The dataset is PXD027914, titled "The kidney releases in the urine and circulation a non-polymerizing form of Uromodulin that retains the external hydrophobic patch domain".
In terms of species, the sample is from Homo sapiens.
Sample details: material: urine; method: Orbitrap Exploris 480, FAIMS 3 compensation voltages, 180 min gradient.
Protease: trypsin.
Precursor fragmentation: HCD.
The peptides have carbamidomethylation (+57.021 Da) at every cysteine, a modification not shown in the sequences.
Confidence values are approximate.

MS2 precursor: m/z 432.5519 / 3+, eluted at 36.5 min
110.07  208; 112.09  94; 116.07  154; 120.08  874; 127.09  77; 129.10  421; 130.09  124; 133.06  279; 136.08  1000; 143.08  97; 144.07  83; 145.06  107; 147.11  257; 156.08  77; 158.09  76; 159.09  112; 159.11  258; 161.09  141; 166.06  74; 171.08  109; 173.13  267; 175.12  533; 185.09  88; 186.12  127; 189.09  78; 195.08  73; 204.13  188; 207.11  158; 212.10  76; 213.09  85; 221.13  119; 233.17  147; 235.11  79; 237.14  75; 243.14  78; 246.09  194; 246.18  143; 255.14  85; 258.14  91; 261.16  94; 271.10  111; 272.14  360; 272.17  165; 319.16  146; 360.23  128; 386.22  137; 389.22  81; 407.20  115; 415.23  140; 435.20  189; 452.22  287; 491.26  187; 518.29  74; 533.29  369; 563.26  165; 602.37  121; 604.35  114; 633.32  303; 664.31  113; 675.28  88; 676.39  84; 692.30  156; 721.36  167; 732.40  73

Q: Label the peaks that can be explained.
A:
112.09	imm(R-NH3)
129.10	y(1)-H2O
130.09	y(1)-NH3
136.08	imm(Y)
147.11	y(1)
246.18	y(2)
272.14	b(2)
360.23	y(3)
407.20	a(3)
435.20	b(3)
491.26	y(4)
563.26	b(4)
604.35	y(5)
664.31	a(5)
675.28	b(5)-NH3
692.30	b(5)

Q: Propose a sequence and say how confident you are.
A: RDYQELMNVK
Reliability: high
Lower-ranked matches: n/a

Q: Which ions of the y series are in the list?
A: y1, y2, y3, y4 and y5.

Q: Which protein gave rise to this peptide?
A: Keratin, type II cytoskeletal 79 (KRT79, Q5XKE5), residues 427 to 436; it is shared, with other genes numbering 3.

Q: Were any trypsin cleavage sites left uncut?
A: 1 left uncut: after R1.